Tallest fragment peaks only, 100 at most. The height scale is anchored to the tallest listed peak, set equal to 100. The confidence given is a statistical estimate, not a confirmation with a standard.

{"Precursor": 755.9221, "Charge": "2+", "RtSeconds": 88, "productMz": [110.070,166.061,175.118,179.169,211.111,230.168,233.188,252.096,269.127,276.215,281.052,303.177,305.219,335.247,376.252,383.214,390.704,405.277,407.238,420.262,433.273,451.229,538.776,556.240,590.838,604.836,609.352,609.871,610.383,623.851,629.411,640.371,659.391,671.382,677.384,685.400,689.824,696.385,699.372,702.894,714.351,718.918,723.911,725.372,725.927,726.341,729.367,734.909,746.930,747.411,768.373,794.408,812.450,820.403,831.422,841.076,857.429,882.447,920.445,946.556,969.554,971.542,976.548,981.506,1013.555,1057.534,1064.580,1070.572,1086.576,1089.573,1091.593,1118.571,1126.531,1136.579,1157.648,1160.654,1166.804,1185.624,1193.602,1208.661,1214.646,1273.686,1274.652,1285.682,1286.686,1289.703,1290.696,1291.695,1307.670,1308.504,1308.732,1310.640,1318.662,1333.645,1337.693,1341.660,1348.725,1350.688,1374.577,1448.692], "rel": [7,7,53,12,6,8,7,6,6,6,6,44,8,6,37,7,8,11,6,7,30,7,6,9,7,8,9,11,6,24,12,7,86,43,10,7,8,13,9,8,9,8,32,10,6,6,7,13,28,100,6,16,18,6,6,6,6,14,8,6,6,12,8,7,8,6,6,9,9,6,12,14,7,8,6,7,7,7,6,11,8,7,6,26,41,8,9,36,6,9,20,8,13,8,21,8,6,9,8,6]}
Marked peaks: 175.118 is y1; 303.177 is y2; 376.252 is b1; 451.229 is int PAPGGA; 604.836 is b10^2; 629.411 is b3; 714.351 is y7; 746.930 is p-18^2; 747.411 is p-17^2; 768.373 is y8-17; 882.447 is y9; 1118.571 is y11-17; 1208.661 is b10
Candidate: (+304.21)-APRPAPGGAEQR
Reliability: 0.90
Modifications: a TMTpro tag on the N-terminus | Precursor mass error: -2.7 ppm | Matched intensity: 26% | Backbone bonds with an ion: 5 of 11 | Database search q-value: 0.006 | Observed mass: 1509.830 Da | Residues the ladder does not order: P2-R3, P4-A5, P6-E10

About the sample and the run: This sample is of Homo sapiens origin. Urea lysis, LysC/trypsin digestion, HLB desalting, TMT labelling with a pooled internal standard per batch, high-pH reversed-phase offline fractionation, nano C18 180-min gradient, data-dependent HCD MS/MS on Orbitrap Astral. Sample details: run type: fraction series; material: spinal cord tissue; extract: high-pH reversed-phase peptide fraction; fraction: 60. The protease used was trypsin. Acquisition: HCD on Orbitrap Astral.